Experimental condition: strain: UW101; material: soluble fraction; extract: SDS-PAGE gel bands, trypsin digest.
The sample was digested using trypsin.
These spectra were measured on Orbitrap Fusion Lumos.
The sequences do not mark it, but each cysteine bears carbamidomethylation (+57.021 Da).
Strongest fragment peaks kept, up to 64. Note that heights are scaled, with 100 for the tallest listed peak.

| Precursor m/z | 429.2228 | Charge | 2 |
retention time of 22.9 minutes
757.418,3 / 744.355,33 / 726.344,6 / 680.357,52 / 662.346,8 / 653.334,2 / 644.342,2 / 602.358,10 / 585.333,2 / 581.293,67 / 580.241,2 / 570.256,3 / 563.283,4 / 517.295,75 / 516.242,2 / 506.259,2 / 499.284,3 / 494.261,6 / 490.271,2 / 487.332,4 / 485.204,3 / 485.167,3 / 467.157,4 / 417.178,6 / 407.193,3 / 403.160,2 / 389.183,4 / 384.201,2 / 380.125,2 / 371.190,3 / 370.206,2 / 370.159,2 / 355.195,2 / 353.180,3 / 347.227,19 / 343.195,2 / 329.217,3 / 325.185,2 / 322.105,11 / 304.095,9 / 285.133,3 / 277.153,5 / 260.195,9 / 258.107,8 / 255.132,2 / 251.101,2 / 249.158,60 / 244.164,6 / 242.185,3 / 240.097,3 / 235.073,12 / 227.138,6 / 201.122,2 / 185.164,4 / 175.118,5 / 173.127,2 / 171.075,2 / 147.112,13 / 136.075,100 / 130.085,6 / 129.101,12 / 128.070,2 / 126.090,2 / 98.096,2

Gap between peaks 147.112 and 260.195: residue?
With a residue mass of 113.084, leucine or isoleucine (L/I) matches the gap of 113.083.

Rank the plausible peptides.
LYSM(+15.99)SLK (0.99)

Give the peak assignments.
129.101 -> y1-18, 130.085 -> y1-17, 136.075 -> imm. Y, 147.112 -> y1, 173.127 -> internal SL-28, 201.122 -> internal SL, 235.073 -> internal SM(+15.99), 242.185 -> y2-18, 249.158 -> a2, 251.101 -> internal YS, 260.195 -> y2, 277.153 -> b2, 304.095 -> internal SM(+15.99)S-18, 322.105 -> internal SM(+15.99)S, 329.217 -> y3-18, 347.227 -> y3, 485.167 -> internal YSM(+15.99)S, 494.261 -> y4, 517.295 -> y5-64, 563.283 -> y5-18, 580.241 -> b5-18, 581.293 -> y5, 680.357 -> y6-64, 726.344 -> y6-18, 744.355 -> y6